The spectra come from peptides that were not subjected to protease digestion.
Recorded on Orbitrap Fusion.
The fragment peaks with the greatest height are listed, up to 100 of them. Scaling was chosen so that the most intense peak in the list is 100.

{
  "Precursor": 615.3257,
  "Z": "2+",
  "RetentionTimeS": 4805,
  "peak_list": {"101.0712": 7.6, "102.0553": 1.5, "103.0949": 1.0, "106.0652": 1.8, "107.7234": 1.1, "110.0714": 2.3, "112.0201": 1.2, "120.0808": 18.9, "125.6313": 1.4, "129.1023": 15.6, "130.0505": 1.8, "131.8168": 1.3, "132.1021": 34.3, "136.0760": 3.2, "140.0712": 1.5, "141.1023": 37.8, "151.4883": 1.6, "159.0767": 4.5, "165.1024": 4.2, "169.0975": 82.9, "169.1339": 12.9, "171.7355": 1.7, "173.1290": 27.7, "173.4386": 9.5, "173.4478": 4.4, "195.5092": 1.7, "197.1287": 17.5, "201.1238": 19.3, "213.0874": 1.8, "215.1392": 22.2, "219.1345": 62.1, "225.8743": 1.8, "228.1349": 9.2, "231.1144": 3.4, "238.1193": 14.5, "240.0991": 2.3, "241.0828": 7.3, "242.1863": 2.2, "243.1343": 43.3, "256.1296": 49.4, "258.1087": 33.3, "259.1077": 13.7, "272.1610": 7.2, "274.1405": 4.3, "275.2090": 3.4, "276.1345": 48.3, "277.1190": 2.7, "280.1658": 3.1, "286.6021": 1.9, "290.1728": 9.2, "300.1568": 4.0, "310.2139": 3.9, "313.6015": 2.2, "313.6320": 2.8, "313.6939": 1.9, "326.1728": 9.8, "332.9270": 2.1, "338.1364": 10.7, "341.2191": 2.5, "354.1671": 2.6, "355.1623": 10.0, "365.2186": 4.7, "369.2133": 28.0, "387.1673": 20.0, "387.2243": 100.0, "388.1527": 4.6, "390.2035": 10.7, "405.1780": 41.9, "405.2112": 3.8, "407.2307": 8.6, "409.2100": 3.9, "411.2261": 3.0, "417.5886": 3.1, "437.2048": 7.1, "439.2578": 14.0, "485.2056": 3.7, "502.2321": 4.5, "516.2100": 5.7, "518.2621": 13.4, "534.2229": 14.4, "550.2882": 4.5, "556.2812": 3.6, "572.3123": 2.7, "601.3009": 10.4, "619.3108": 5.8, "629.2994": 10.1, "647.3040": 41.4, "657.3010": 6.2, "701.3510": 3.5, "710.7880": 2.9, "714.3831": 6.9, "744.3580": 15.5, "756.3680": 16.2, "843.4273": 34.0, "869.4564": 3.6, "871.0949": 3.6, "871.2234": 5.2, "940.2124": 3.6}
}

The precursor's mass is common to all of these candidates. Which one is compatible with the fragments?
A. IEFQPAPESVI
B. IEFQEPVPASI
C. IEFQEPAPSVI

The answer is IEFQEPVPASI, option B.

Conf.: almost certain, 99%
Peak labels: 101.0712 Imm-Q; 102.0553 Imm-E; 120.0808 Imm-F; 132.1021 y1; 201.1238 y2-H2O; 215.1392 a2; 219.1345 y2; 238.1193 internal-PAS-H2O; 243.1343 b2; 256.1296 internal-PAS; 272.1610 y3-H2O; 290.1728 y3; 326.1728 internal-EPV; 355.1623 internal-QEP; 365.2186 internal-PVPA; 369.2133 y4-H2O; 387.1673 internal-EFQ-H2O; 387.2243 y4; 390.2035 b3; 405.1780 internal-EFQ; 502.2321 internal-FQEP; 518.2621 b4; 534.2229 internal-EFQE; 619.3108 a5; 629.2994 b5-H2O; 647.3040 b5; 744.3580 b6; 843.4273 b7